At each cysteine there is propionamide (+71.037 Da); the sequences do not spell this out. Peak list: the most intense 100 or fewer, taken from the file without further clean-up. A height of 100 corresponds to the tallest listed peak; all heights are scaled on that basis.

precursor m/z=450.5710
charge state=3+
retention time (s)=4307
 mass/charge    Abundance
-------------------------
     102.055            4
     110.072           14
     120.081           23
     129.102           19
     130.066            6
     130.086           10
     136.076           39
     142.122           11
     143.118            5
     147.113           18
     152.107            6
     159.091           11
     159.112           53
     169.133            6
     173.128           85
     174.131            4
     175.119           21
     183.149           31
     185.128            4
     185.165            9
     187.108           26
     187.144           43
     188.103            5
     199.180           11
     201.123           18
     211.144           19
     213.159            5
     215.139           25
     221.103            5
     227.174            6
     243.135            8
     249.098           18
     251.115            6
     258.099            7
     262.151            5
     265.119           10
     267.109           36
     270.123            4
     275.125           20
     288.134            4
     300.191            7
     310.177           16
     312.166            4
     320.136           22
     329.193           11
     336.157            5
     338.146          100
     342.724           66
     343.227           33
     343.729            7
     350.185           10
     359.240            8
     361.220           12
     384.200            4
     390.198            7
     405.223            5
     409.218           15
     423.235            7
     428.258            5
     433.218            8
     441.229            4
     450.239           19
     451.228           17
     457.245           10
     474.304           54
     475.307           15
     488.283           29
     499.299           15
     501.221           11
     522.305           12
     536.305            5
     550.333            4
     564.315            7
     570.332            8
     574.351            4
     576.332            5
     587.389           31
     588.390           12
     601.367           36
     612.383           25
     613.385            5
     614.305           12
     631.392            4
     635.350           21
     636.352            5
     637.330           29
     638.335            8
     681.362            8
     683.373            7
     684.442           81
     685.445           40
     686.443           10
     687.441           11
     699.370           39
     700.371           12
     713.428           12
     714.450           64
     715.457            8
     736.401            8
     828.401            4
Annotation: 175.12 -> y1; 262.15 -> y2; 409.22 -> y3; 522.31 -> y4; 637.33 -> y5; 736.40 -> y6; 275.13 -> b2; 501.22 -> b4; 251.12 -> b4²⁺; 614.31 -> b5; 828.40 -> b7; 102.06 -> immonium E; 110.07 -> immonium H; 120.08 -> immonium F; 638.34 -> y5 M+1
Assignment: HHPELVDLFSR, 90%
Elemental formula: C61H92N18O17 | Precursor error: +1.8 ppm | Bond coverage: 8 of 10 | Protein's organism: Homo sapiens | Precursor neutral mass: 1348.691 Da | Stretches of unproven order: P3-E4

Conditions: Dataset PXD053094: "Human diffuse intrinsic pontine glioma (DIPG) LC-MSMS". The analysed material came from Homo sapiens. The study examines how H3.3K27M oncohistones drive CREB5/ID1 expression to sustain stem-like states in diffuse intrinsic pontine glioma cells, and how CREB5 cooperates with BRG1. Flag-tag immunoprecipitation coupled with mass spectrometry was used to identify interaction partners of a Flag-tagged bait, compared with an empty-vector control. Peptides were generated by digestion with trypsin. For these measurements the instrument was Q Exactive HF and fragmentation was done by HCD.